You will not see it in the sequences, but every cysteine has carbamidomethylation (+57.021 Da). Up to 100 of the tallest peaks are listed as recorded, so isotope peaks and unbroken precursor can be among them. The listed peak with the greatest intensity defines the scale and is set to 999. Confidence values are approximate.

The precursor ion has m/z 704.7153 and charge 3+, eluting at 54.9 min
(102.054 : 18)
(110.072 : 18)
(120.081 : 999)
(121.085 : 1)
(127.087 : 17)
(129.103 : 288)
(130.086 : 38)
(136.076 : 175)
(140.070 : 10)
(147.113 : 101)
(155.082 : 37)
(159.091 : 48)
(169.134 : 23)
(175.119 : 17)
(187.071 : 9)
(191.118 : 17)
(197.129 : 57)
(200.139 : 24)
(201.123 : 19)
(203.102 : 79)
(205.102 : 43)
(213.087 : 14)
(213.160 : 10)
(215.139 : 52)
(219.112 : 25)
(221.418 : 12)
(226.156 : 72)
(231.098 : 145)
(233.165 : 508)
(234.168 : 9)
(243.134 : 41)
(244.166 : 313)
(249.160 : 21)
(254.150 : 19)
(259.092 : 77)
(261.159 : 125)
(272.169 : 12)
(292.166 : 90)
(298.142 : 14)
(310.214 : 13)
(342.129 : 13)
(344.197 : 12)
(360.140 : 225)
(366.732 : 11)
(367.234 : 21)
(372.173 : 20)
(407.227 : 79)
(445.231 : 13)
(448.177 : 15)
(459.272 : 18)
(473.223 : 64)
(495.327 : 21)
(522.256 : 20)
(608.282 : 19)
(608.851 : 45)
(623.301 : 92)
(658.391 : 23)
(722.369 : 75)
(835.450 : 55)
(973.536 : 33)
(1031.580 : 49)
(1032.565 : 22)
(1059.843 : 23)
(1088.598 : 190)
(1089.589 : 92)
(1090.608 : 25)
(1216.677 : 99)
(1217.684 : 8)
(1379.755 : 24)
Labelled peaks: y1 = 147.11; y2 = 244.17; y3 = 407.23; y4 = 522.26; y5 = 623.30; y6 = 722.37; y7 = 835.45; y9 = 1031.58; y10 = 1088.60; y11 = 1216.68; y11(2+) = 608.85; y12 = 1379.76; b2 = 261.16; y1-H2O = 129.10; y1-NH3 = 130.09; y2-H2O = 226.16; b3-H2O = 344.20; a2 = 233.17; int(GP-CO) = 127.09; int(GP) = 155.08; int(PV-CO) = 169.13; int(PV) = 197.13; int(VT) = 201.12; int(TE-CO) = 203.10; int(TE-H2O) = 213.09; int(VI) = 213.16; int(LT) = 215.14; int(TE) = 231.10; int(EI) = 243.13; int(GPV) = 254.15; int(EE) = 259.09; int(YK) = 292.17; int(PVI) = 310.21; int(TEE-H2O) = 342.13; int(TEE) = 360.14; int(GPVI) = 367.23; int(LTEE) = 473.22; immonium E = 102.05; immonium F = 120.08; immonium Y = 136.08; immonium F M+1 = 121.09; a2 M+1 = 234.17; y11 M+1 = 1217.68
Likeliest peptide: FLTEEIYKGPVIVTDYPK
Probability correct: 0.99
PTMs: none
Chemical formula: C101H154N20O29
Share of listed intensity explained: 88%
Bonds covered: 12 of 17
Protein match: Asparagine--tRNA ligase (asnC, S5ZWS3)
Position in protein: 351-368

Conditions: Sample conditions: organism: Treponema pedis; material: cell pellet. Cleaved with trypsin. The measurements were made on Q Exactive.